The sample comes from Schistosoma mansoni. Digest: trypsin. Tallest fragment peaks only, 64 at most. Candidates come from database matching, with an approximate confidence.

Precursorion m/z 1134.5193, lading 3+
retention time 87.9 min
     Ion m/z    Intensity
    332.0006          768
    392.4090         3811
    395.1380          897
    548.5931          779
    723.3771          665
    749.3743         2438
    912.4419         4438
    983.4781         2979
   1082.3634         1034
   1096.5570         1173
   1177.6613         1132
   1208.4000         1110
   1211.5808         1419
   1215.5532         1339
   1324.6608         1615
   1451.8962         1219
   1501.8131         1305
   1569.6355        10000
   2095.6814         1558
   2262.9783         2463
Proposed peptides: {"EDFDNLRDPLTEEEQDMLDLAYGLTDTSR": "highly likely"}
Modified residues: none | Formula: C143H221N37O57S | Matched intensity: 37% | Protein match: Putative adrenodoxin (A0A3Q0KCS0) | Precursor neutral mass: 3400.536 Da
Peak annotations: y7 at 749.37; y8 at 912.44; y9 at 983.48; y10 at 1096.56; y11 at 1211.58; b10 at 1215.55; y12 at 1324.66